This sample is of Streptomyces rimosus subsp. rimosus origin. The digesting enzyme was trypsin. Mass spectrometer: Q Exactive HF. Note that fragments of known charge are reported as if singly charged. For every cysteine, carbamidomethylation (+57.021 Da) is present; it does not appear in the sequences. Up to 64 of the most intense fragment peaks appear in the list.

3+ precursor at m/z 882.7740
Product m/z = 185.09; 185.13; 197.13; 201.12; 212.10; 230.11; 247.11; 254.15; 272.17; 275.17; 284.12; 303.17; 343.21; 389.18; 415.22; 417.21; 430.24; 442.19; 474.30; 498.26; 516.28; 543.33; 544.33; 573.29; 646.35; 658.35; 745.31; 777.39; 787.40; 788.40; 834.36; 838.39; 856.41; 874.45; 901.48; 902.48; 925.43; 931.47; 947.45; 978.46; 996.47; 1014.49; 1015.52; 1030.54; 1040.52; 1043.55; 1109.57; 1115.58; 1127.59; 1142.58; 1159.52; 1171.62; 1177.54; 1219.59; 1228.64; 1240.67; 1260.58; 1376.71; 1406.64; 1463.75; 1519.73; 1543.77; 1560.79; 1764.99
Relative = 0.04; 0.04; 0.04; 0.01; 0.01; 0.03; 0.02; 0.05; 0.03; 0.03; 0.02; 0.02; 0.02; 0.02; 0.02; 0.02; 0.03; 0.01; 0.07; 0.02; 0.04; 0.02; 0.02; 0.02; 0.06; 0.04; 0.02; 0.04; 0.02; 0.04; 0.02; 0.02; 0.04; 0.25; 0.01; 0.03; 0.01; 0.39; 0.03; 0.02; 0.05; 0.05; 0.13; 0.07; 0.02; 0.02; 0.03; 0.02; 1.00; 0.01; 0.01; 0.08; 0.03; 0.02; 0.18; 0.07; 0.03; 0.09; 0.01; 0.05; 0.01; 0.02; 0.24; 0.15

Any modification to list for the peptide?
No, none.

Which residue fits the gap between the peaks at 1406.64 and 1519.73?
The peaks are 113.09 apart, matching leucine or isoleucine (L/I) with residue mass 113.08.

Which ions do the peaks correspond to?
185.13  b2
197.13  PV internal
201.12  VT internal
212.10  GPG internal
230.11  TQ internal
254.15  PVG internal
284.12  PGE internal
415.22  b4
442.19  PGESA internal
474.30  y4
498.26  b5-H2O
573.29  b6
646.35  y6
777.39  y7
838.39  b9-H2O
856.41  b9
874.45  y8
925.43  b10-H2O
931.47  y9
996.47  b11-H2O
1030.54  y10
1127.59  y11
1159.52  b12-H2O
1177.54  b12
1240.67  y12
1260.58  b13-H2O
1406.64  b14
1519.73  b15

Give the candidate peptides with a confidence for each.
LAETTGPGESAYTQLPVGPMGDVVTR [near certain]